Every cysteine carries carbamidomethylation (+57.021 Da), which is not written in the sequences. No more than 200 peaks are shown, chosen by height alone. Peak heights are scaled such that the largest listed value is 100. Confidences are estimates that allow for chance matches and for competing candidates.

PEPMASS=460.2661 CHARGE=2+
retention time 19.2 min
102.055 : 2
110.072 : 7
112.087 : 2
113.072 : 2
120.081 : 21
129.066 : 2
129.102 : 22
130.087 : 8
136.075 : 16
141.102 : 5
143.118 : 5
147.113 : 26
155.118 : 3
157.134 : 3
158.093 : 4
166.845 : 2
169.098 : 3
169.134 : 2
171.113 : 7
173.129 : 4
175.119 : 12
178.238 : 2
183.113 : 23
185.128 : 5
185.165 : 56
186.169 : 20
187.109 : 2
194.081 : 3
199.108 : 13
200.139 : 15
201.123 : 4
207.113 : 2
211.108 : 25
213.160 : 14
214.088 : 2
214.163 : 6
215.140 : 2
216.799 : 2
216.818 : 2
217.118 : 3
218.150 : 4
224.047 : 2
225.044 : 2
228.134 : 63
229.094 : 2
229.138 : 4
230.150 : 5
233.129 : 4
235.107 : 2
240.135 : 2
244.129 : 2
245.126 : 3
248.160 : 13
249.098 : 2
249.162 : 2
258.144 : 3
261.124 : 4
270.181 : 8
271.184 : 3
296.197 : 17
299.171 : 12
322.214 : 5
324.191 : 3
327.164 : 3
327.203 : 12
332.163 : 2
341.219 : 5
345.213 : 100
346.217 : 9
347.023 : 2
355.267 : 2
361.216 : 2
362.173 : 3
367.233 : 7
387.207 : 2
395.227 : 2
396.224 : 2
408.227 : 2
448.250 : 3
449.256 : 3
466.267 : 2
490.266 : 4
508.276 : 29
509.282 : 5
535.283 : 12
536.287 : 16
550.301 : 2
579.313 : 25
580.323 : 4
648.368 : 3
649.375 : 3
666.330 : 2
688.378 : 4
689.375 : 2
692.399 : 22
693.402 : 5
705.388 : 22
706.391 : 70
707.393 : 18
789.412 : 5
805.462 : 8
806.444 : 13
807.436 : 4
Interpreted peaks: y3 at 345.213 | b2 at 228.134 | y4 at 508.276 | y1 at 147.113 | y5 at 579.313 | b2-NH3 at 211.108 | y1-H2O at 129.102 | y6 at 692.399 | immonium Y at 136.075 | a2 at 200.139 | int(PT) at 199.108 | y7 at 806.444 | y2 at 248.160 | int(NIA) at 299.171 | y3-H2O at 327.203 | y3 isotope at 346.217 | y1-NH3 at 130.087 | int(PT-CO) at 171.113 | y7-NH3 at 789.412 | y2-H2O at 230.150 | y6 isotope at 693.402 | y4 isotope at 509.282 | int(IA) at 185.128 | b3 at 341.219 | int(YP) at 261.124 | b2 isotope at 229.138 | int(YP-CO) at 233.129 | y4-H2O at 490.266 | int(IA-CO) at 157.134 | int(YPT) at 362.173 | b3-NH3 at 324.191 | int(AY) at 235.107 | int(AY-CO) at 207.113 | b4-NH3 at 395.227 | y2 isotope at 249.162 | int(AYP) at 332.163
Suggested sequence: LNIAYPTK (near certain)
Bonds covered: 7 of 7
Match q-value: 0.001
Source protein: 40S ribosomal protein S6 (H312_01338, A0A059F238)
Protein's organism: Anncaliia algerae
Precursor neutral mass: 918.518 Da
Order not fixed by the main ion series: none

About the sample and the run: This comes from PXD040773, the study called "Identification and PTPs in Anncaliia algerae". The sample was prepared from Anncaliia algerae. Conditions of this sample: material: purified polar tubes from germinated spores; extract: 2.5% SDS extract. Proteins were subjected to digestion with trypsin. Instrument: Q Exactive HF; fragmentation: HCD.